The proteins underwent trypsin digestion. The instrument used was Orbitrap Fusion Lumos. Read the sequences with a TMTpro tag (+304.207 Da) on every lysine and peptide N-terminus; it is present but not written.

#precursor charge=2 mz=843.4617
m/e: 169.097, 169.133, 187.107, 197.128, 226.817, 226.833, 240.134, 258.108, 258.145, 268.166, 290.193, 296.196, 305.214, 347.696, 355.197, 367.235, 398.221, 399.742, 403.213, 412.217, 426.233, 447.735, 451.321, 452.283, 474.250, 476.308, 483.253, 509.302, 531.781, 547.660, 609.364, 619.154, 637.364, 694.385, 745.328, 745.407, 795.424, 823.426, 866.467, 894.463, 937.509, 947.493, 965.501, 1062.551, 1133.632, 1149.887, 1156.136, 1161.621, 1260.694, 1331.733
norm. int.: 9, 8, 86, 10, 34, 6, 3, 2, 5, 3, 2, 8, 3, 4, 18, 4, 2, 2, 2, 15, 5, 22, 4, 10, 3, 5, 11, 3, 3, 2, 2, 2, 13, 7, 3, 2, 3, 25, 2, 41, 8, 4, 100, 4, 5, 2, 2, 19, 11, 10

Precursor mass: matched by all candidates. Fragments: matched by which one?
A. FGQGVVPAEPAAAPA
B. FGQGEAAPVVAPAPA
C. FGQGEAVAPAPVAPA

FGQGEAAPVVAPAPA, option B. The number of matched b and y ions is 6 for A, 15 for B and 9 for C.

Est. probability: 99%
Marked peaks:
169.097,y2-H2O
169.133,internal PV-CO
187.107,y2
197.128,internal PV
240.134,y3-H2O
258.108,internal GEA
258.145,y3
268.166,internal APV
296.196,internal PVV
305.214,cleaved tag
355.197,y4
367.235,internal APVV
426.233,y5
452.283,b1
509.302,b2
609.364,a3
637.364,b3
694.385,b4
823.426,b5
866.467,a6
894.463,b6
937.509,a7
947.493,b7-H2O
965.501,b7
1062.551,b8
1133.632,a9
1161.621,b9
1260.694,b10
1331.733,b11